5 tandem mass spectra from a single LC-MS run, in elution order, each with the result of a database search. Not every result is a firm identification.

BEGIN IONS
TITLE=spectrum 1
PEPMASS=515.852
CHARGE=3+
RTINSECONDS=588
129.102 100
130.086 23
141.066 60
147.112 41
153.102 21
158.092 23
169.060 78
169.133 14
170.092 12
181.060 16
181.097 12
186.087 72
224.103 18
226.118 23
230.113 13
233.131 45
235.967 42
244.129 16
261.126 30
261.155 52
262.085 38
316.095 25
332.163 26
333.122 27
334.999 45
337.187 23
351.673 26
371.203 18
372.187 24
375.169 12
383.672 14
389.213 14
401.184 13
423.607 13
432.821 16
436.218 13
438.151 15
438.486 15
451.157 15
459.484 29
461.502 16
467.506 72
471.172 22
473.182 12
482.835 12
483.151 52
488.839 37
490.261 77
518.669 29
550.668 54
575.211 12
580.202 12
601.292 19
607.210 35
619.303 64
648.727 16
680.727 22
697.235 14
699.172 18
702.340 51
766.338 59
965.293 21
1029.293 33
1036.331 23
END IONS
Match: no reliable match

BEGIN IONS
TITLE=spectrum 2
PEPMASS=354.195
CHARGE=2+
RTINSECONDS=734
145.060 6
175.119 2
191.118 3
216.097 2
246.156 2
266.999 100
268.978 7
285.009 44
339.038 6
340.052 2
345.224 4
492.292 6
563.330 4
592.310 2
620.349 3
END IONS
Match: SGAFVAR (99%)
Molecular formula: C31H50N10O9
Bonds covered: 6 of 6
Order not shown by the fragments: none
Peak labels: 145.060 (b2); 175.119 (y1); 216.097 (b3); 246.156 (y2); 345.224 (y3); 492.292 (y4); 563.330 (y5); 620.349 (y6)

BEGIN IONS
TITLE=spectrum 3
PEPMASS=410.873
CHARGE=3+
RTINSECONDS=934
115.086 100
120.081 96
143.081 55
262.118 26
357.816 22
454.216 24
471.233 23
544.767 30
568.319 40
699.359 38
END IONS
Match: AAFNQMVQGHK (90%)
Molecular formula: C53H83N17O15S
Bonds covered: 4 of 10
Order not shown by the fragments: N4-Q5, V7-K11
Peak labels: 115.086 (a2); 120.081 (imm(F)); 143.081 (b2); 262.118 (int(FN)); 471.233 (y8^2+); 544.767 (y9^2+); 568.319 (y5); 699.359 (y6)

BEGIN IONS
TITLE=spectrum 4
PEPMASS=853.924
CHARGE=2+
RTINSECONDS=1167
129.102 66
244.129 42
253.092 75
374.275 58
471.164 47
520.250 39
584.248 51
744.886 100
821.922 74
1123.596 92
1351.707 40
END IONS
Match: AM[Oxidation]HDIIASDTFDKVK (90%)
Molecular formula: C74H119N19O25S
Bonds covered: 5 of 14
Order not shown by the fragments: A1-M2, I6-D12, K13-K15
Peak labels: 129.102 (y1-H2O); 244.129 (int(DK)); 253.092 (int(HD)); 374.275 (y3); 471.164 (b4); 520.250 (b5-CH4SO); 584.248 (b5); 744.886 (y13^2+); 821.922 (prec-CH4SO^2+); 1123.596 (y10); 1351.707 (y12)

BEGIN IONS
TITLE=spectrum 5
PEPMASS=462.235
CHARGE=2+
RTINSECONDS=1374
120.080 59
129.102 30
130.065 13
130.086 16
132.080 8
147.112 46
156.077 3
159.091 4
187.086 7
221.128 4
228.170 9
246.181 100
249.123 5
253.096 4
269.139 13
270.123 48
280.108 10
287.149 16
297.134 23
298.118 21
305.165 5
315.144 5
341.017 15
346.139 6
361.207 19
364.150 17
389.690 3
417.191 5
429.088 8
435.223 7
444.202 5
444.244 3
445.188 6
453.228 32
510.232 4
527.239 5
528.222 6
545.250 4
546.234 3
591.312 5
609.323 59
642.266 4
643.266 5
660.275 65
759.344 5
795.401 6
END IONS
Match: QWFTDVK (99%)
Molecular formula: C44H62N10O12
Bonds covered: 5 of 6
Order not shown by the fragments: F3-T4
Peak labels: 120.080 (imm(F)); 129.102 (y1-H2O); 130.086 (y1-NH3); 147.112 (y1); 159.091 (imm(W)); 221.128 (int(FT-CO)); 228.170 (y2-H2O); 246.181 (y2); 249.123 (int(FT)); 287.149 (a2); 297.134 (b2-H2O); 298.118 (b2-NH3); 305.165 (y5^2+); 315.144 (b2); 346.139 (int(FTD-H2O)); 361.207 (y3); 364.150 (int(FTD)); 389.690 (y6-NH3^2+); 444.202 (b3-H2O); 444.244 (y4-H2O); 445.188 (b3-NH3); 453.228 (prec-H2O^2+); 545.250 (b4-H2O); 546.234 (b4-NH3); 591.312 (y5-H2O); 609.323 (y5); 660.275 (b5-H2O); 759.344 (b6-H2O); 795.401 (y6)

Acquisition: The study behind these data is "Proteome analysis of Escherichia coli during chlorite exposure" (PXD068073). The sample is from Escherichia coli. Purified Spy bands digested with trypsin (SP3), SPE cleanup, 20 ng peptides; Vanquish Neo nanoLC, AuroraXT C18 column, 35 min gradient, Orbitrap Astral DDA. Digestion enzyme: trypsin. Acquisition was done on Orbitrap Astral.